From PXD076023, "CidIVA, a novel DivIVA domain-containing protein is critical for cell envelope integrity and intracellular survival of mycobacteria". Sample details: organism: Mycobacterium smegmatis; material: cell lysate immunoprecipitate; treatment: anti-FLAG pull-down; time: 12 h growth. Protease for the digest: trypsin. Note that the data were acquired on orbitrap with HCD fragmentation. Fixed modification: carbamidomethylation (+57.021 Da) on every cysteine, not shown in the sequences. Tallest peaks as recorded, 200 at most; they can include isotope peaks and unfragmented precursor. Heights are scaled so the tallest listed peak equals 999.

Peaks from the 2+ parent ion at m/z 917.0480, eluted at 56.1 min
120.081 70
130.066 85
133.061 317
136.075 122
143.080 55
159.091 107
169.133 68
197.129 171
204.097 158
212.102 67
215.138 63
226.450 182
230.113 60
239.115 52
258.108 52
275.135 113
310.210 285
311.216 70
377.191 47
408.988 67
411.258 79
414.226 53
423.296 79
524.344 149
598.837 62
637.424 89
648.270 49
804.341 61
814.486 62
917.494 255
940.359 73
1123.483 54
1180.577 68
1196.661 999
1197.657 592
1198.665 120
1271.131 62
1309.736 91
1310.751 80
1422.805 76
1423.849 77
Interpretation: LTPVLIPLGDGLLAAVRD (prob. 0.90)
Mods: none
Chemical formula: C84H145N21O24
Error: +2.4 ppm
Intensity explained: 56%
Bond coverage: 5 of 17
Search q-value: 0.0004
Observed mass: 1832.081 Da
Residues the ladder does not order: L1-T2, P3-V4, P7-D10, G11-D18
Peaks accounted for:
814.486	y8
1196.661	y12
598.837	y12 2+
1309.736	y13
1422.805	y14
215.138	b2
411.258	b4
524.344	b5
637.424	b6
197.129	b2-H2O
143.080	int. AA
310.210	int. PVL
423.296	int. PVLI
311.216	int. PVL 13C
1197.657	y12 13C
1198.665	y12 13C2